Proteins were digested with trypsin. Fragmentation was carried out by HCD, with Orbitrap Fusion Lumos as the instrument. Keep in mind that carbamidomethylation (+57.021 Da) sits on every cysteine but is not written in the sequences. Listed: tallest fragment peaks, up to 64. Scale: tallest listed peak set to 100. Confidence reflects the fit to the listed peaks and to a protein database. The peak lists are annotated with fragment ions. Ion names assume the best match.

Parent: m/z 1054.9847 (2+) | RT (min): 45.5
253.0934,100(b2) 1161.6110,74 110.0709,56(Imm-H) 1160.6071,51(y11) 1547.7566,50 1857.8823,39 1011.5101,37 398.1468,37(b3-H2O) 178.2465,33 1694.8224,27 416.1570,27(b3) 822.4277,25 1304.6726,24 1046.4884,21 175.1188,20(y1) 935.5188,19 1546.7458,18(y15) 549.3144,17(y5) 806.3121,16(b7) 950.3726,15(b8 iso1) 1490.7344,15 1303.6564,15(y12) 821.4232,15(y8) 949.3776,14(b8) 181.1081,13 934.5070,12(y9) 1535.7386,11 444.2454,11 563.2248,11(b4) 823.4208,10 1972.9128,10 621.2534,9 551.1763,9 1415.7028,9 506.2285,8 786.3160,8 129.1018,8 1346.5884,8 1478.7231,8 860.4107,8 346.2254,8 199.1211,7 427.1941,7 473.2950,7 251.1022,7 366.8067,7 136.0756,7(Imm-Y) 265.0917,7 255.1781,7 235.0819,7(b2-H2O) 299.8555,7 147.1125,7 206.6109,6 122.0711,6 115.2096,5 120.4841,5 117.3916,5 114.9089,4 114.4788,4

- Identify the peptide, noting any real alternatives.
  1. HDYFGGEE[+14.0157]PEIGTNGFGLR | 90%

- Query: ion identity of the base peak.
  At m/z 253.0934 the ion is b2, which denotes the first 2 residues (HD), charge 1+.